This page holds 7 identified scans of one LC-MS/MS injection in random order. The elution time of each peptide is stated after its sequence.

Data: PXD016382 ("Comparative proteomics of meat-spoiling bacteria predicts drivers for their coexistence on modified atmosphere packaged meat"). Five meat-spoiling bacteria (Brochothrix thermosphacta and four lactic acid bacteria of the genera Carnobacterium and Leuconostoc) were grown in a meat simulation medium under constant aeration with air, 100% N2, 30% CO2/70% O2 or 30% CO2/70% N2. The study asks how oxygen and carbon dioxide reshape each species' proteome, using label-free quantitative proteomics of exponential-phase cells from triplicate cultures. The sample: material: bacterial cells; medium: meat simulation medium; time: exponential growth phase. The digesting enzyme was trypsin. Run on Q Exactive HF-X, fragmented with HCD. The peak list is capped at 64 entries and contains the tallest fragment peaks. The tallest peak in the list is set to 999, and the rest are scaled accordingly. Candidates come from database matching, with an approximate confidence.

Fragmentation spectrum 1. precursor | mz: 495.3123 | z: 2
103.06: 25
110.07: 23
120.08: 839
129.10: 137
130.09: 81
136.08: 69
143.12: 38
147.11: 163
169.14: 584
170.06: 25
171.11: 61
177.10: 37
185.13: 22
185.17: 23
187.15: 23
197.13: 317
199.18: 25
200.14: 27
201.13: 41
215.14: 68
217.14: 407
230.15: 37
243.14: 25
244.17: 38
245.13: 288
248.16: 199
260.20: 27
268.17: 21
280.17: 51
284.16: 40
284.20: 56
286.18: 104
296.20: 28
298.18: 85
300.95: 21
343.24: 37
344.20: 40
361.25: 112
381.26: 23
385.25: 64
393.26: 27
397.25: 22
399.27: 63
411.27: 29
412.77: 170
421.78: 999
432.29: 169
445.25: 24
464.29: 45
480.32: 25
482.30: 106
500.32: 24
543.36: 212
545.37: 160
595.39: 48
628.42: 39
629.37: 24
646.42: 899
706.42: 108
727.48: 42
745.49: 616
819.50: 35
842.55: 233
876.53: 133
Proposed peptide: FPVTIALTK
How sure: almost certain
Fragment annotation: 147.11 is y1+ +K | 248.16 is y2+ +T | 361.25 is y3+ +L | 432.29 is y4+ +A | 545.37 is y5+ +I | 646.42 is y6+ +T | 745.49 is y7+ +V | 842.55 is y8+ +P | 421.78 is y8++ | 245.13 is b2+ +FP | 344.20 is b3+ +V | 445.25 is b4+ +T | 629.37 is b6+ +IA | 129.10 is y1-H2O+ | 130.09 is y1-NH3+ | 230.15 is y2-H2O+ | 343.24 is y3-H2O+ | 628.42 is y6-H2O+ | 727.48 is y7-H2O+ | 412.77 is y8-H2O++ | 217.14 is a2+ | 169.14 is internal PV-CO | 185.13 is internal IA | 187.15 is internal TI-CO | 197.13 is internal PV | 201.13 is internal VT | 215.14 is internal TI | 268.17 is internal TIA-H2O | 280.17 is internal PVT-H2O | 286.18 is internal TIA | 298.18 is internal PVT | 385.25 is internal VTIA | 399.27 is internal TIAL | 482.30 is internal PVTIA | 595.39 is internal PVTIAL | 120.08 is immonium F
Probable co-eluting peptide: LGLYPSVLK [z=2] - 171.11 is b2+ | 260.20 is y2+ | 284.20 is b3+ | 543.36 is y5+ | 706.42 is y6+ | 819.50 is y7+ | 876.53 is y8+
RT (min): 51.5

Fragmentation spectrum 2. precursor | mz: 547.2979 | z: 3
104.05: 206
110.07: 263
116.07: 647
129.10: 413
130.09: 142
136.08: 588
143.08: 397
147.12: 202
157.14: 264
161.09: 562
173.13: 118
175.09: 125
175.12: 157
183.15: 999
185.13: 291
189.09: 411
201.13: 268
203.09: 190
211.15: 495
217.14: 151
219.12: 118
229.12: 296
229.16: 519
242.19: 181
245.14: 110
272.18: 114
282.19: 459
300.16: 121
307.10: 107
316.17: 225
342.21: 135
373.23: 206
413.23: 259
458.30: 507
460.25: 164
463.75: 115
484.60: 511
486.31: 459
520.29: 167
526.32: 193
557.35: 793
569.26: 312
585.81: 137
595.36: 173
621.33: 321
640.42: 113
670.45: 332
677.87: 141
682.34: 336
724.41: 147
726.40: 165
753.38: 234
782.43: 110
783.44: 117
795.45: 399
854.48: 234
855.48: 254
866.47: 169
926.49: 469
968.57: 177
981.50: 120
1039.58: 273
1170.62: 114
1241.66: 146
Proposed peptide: STPLAMLMAEHPTLK
How sure: almost certain
Fragment annotation: 147.12 is y1+ +K | 458.30 is y4+ +PTL | 595.36 is y5+ +H | 724.41 is y6+ +E | 795.45 is y7+ +A | 926.49 is y8+ +M | 463.75 is y8++ | 1039.58 is y9+ +L | 520.29 is y9++ | 1170.62 is y10+ +M | 585.81 is y10++ | 1241.66 is y11+ +A | 621.33 is y11++ | 677.87 is y12++ +L | 726.40 is y13++ +P | 484.60 is y13+++ | 189.09 is b2+ +ST | 129.10 is y1-H2O+ | 130.09 is y1-NH3+ | 242.19 is y2-H2O+ | 161.09 is a2+ | 282.19 is internal PLA | 316.17 is internal LAM | 413.23 is internal PLAM | 526.32 is internal PLAML | 104.05 is immonium M | 110.07 is immonium H
Probable co-eluting peptide: IDLALFSC[Carbamidomethyl]R [z=2] - 175.12 is y1+ | 229.12 is b2+ | 342.21 is b3+ | 569.26 is y4+ | 682.34 is y5+ | 753.38 is y6+ | 866.47 is y7+ | 981.50 is y8+
RT (min): 55.2

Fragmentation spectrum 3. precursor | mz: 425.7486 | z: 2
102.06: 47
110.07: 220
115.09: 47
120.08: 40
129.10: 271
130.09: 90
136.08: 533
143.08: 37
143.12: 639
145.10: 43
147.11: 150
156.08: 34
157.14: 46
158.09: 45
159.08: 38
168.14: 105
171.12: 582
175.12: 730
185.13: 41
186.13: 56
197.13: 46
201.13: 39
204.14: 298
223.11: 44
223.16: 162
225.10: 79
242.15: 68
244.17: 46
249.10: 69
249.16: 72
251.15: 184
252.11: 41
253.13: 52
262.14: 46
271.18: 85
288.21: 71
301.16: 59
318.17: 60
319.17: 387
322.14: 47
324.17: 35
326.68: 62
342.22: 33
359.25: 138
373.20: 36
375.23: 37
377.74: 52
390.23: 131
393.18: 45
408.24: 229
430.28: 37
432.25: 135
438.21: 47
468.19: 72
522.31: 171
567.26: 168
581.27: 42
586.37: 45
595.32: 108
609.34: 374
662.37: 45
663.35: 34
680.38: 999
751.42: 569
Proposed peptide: VAASYALR
How sure: almost certain
Fragment annotation: 175.12 is y1+ +R | 288.21 is y2+ +L | 359.25 is y3+ +A | 522.31 is y4+ +Y | 609.34 is y5+ +S | 680.38 is y6+ +A | 751.42 is y7+ +A | 171.12 is b2+ +VA | 242.15 is b3+ +A | 158.09 is y1-NH3+ | 271.18 is y2-NH3+ | 342.22 is y3-NH3+ | 662.37 is y6-H2O+ | 663.35 is y6-NH3+ | 143.12 is a2+ | 115.09 is internal AA-CO | 143.08 is internal AA | 157.14 is internal AL-CO | 159.08 is internal AS | 185.13 is internal AL | 322.14 is internal ASY | 393.18 is internal AASY | 136.08 is immonium Y
RT (min): 32.9

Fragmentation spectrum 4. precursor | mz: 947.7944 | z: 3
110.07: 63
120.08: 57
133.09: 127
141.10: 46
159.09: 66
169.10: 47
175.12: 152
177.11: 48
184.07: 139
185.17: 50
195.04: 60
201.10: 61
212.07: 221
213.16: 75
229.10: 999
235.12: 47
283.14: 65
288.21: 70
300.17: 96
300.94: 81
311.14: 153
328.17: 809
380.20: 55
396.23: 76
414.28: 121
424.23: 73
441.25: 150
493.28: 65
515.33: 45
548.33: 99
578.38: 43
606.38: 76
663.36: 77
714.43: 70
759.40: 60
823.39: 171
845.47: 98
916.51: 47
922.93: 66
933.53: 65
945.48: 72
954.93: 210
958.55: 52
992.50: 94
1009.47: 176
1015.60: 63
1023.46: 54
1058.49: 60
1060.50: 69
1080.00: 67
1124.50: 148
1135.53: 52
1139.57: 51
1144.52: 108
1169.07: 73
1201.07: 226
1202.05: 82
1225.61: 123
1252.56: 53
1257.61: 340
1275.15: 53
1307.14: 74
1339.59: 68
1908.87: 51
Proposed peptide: NNVLLELHPGAGGTESQDWC[Carbamidomethyl]DM[Oxidation]LLR
How sure: almost certain
Fragment annotation: 175.12 is y1+ +R | 288.21 is y2+ +L | 548.33 is y4+ +M[Oxidation]L | 663.36 is y5+ +D | 823.39 is y6+ +C[Carbamidomethyl] | 1009.47 is y7+ +W | 1124.50 is y8+ +D | 1252.56 is y9+ +Q | 1339.59 is y10+ +S | 954.93 is y17++ | 1023.46 is y18++ +H | 1080.00 is y19++ +L | 1144.52 is y20++ +E | 1201.07 is y21++ +L | 1257.61 is y22++ +L | 1307.14 is y23++ +V | 229.10 is b2+ +NN | 328.17 is b3+ +V | 441.25 is b4+ +L | 933.53 is b8+ | 759.40 is y6-CH4SO+ | 945.48 is y7-CH4SO+ | 1060.50 is y8-CH4SO+ | 922.93 is y17-CH4SO++ | 1169.07 is y21-CH4SO++ | 1225.61 is y22-CH4SO++ | 1275.15 is y23-CH4SO++ | 212.07 is b2-NH3+ | 311.14 is b3-NH3+ | 424.23 is b4-NH3+ | 916.51 is b8-NH3+ | 201.10 is a2+ | 300.17 is a3+ | 185.17 is internal VL-CO | 213.16 is internal VL | 235.12 is internal HP | 283.14 is internal PGAG | 380.20 is internal ELH | 493.28 is internal LELH | 110.07 is immonium H | 159.09 is immonium W
RT (min): 56.0

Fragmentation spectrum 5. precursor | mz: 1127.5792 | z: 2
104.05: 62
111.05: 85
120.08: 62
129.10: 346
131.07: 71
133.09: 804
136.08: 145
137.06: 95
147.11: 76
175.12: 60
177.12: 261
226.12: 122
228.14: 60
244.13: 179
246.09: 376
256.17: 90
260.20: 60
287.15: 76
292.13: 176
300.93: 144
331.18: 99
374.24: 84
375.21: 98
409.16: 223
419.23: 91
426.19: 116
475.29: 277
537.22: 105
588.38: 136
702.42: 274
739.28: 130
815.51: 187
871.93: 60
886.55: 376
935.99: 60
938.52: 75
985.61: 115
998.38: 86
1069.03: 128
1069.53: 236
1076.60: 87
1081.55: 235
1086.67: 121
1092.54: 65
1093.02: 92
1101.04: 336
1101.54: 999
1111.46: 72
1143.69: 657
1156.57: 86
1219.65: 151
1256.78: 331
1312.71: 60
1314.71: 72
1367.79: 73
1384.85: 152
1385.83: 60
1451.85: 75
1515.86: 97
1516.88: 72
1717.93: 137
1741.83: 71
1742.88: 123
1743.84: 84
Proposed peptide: MNYQSDMQLGTVALNITNLK
How sure: almost certain
Fragment annotation: 147.11 is y1+ +K | 260.20 is y2+ +L | 374.24 is y3+ +N | 475.29 is y4+ +T | 588.38 is y5+ +I | 702.42 is y6+ +N | 815.51 is y7+ +L | 886.55 is y8+ +A | 985.61 is y9+ +V | 1086.67 is y10+ +T | 1143.69 is y11+ +G | 1256.78 is y12+ +L | 1384.85 is y13+ +Q | 1515.86 is y14+ +M | 1717.93 is y16+ +SD | 246.09 is b2+ +MN | 409.16 is b3+ +Y | 537.22 is b4+ +Q | 739.28 is b6+ +SD | 998.38 is b8+ +MQ | 1111.46 is b9+ +L | 129.10 is y1-H2O+ | 1367.79 is y13-NH3+ | 104.05 is immonium M | 136.08 is immonium Y
RT (min): 60.0

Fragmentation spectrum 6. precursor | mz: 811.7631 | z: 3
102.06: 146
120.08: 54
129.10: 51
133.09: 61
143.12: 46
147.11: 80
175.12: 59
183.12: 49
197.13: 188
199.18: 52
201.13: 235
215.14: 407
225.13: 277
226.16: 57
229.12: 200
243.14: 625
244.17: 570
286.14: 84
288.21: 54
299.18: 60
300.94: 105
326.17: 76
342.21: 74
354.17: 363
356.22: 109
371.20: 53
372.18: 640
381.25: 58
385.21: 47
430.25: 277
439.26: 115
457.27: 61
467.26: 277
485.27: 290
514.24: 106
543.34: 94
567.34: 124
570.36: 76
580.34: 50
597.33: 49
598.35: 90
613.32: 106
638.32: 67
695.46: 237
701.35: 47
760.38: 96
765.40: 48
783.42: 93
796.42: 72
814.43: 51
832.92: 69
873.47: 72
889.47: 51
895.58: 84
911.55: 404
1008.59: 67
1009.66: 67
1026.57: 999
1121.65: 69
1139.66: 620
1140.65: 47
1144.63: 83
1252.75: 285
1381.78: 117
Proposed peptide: EVLENALIDYEGTLLFVSHDR
How sure: almost certain
Fragment annotation: 175.12 is y1+ +R | 514.24 is y4+ +SHD | 613.32 is y5+ +V | 760.38 is y6+ +F | 873.47 is y7+ +L | 1144.63 is y10+ +GTL | 832.92 is y14++ | 889.47 is y15++ +L | 229.12 is b2+ +EV | 342.21 is b3+ +L | 372.18 is y6-NH3++ | 485.27 is y8-NH3++ | 638.32 is b6-H2O+ | 102.06 is a1+ | 201.13 is a2+ | 299.18 is internal NAL | 120.08 is immonium F
Probable co-eluting peptide: ELELLDTPGILWPK [z=2] - 147.11 is y1+ | 243.14 is b2+ | 244.17 is y2+ | 430.25 is y3+ | 543.34 is y4+ | 598.35 is b5+ | 814.43 is b7+ | 911.55 is y8+ | 1026.57 is y9+ | 1139.66 is y10+ | 1252.75 is y11+
RT (min): 64.7

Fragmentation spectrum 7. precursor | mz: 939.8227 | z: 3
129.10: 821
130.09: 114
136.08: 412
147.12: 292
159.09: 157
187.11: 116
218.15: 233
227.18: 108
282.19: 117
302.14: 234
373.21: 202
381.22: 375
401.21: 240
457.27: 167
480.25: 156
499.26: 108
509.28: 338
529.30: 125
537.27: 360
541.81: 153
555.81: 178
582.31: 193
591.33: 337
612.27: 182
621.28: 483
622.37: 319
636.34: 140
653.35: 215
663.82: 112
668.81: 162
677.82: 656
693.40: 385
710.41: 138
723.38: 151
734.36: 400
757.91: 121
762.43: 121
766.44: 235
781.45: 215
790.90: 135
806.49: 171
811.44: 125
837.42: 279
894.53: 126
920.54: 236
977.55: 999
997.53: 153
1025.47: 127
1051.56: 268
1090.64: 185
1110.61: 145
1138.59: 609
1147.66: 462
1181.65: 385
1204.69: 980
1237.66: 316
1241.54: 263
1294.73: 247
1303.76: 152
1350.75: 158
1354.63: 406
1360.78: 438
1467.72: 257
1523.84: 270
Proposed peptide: TTDEVHNVESELIIVSLTNSVGGFEK
How sure: almost certain
Fragment annotation: 147.12 is y1+ +K | 480.25 is y4+ +GFE | 537.27 is y5+ +G | 636.34 is y6+ +V | 723.38 is y7+ +S | 837.42 is y8+ +N | 1051.56 is y10+ +LT | 1138.59 is y11+ +S | 1237.66 is y12+ +V | 1350.75 is y13+ +I | 1025.47 is b9+ | 1241.54 is b11+ +SE | 621.28 is b11++ | 1354.63 is b12+ +L | 677.82 is b12++ | 1467.72 is b13+ +I | 734.36 is b13++ | 790.90 is b14++ +I | 129.10 is y1-H2O+ | 130.09 is y1-NH3+ | 612.27 is b11-H2O++ | 668.81 is b12-H2O++
Probable co-eluting peptide: VSDVKPGQWLAIYGVGGLGNLALQYAK [z=3] - 187.11 is b2+ | 218.15 is y2+ | 302.14 is b3+ | 381.22 is y3+ | 401.21 is b4+ | 509.28 is y4+ | 529.30 is b5+ | 622.37 is y5+ | 693.40 is y6+ | 806.49 is y7+ | 811.44 is b8+ | 920.54 is y8+ | 977.55 is y9+ | 1090.64 is y10+ | 1110.61 is b10+ | 1147.66 is y11+ | 1181.65 is b11+ | 1204.69 is y12+ | 1294.73 is b12+ | 1303.76 is y13+ | 1360.78 is y14+ | 1523.84 is y15+
RT (min): 64.2